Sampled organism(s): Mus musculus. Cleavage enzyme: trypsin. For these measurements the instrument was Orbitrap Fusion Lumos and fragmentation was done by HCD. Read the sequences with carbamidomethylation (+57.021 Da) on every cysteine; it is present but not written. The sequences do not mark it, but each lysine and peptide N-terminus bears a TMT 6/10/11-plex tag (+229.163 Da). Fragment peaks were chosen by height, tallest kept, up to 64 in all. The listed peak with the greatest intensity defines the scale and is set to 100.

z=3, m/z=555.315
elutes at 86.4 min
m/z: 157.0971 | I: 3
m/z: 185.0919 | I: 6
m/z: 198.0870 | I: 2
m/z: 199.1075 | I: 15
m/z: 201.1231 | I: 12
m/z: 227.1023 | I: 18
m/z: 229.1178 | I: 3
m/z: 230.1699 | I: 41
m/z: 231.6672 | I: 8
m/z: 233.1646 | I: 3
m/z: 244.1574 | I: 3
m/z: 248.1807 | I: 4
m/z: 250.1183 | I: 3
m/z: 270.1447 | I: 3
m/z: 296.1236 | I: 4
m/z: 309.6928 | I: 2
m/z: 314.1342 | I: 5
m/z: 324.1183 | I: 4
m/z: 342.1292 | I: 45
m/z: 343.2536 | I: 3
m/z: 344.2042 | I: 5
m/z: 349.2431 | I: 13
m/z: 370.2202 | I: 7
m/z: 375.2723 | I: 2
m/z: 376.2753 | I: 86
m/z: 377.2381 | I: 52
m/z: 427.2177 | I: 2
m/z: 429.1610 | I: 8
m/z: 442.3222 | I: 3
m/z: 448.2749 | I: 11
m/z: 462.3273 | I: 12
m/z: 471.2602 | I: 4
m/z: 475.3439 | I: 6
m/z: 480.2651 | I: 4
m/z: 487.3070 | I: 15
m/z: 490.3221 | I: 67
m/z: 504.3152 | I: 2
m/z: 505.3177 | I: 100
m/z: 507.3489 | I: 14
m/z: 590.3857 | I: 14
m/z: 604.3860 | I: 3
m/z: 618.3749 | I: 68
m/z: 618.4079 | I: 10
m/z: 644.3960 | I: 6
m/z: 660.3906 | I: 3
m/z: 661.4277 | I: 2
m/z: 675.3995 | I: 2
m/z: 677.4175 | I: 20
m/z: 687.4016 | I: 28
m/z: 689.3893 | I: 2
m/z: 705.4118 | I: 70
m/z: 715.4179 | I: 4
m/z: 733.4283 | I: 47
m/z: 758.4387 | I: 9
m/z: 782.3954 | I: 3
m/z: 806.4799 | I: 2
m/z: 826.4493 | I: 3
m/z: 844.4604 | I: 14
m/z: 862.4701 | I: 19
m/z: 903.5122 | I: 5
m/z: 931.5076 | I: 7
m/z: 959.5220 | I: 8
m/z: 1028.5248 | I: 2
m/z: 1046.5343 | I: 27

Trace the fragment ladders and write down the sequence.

The precursor ion (m/z 555.315, charge 3+) has a neutral mass of 1662.923 Da.

Series: y; read from: C-terminus; start: water plus a proton (19.018):
y1 376.2753: +357.2575 = K(+229.16)
y2 505.3177: +129.0424 = E
y3 618.4079: +113.0902 = L/I
y4 733.4283: +115.0204 = D
y5 862.4701: +129.0418 = E
y6 959.5220: +97.0519 = P
Remainder from the last y ion to MH+: 704.41 = a gap, left open

b series read N-terminus first; origin at a proton (1.007):
b1 377.2381: +376.2308 = F with the terminal +229.16
b2 490.3221: +113.0840 = L/I
b3 618.3749: +128.0528 = Q
b4 705.4118: +87.0369 = S
b6 931.5076: +226.0958 = a gap (could be E + P, in either order)
b7 1046.5343: +115.0267 = D
The whole peptide (MH+ - H2O) lies 599.39 above the last b ion, matching a gap, left open

We match the spectrum to FIQSPEDLEK, calculated mass 1662.923 Da. The ladders do not distinguish L from I.

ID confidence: near certain
Fragment matches: 505.32 = y(2), 376.28 = y(1), 705.41 = b(4), 618.37 = b(3), 490.32 = b(2), 377.24 = b(1), 733.43 = y(4), 342.13 = PED internal, 230.17 = whole tag, 687.40 = b(4)-H2O, 1046.53 = b(7), 677.42 = a(4), 862.47 = y(5), 227.10 = PE internal, 487.31 = y(2)-H2O, 199.11 = PE-CO internal, 590.39 = a(3), 844.46 = y(5)-H2O, 349.24 = a(1), 201.12 = DL-CO internal, 462.33 = a(2), 618.41 = y(3), 429.16 = SPED internal, 959.52 = y(6), 931.51 = b(6), 185.09 = SP internal, 314.13 = SPE internal, 903.51 = a(6), 296.12 = SPE-H2O internal, 715.42 = y(4)-H2O, 480.27 = y(6)^2, 324.12 = PED-H2O internal, 471.26 = y(6)-H2O^2, 157.10 = SP-CO internal, 229.12 = DL internal, 244.16 = y(2)-H2O^2, 1028.52 = b(7)-H2O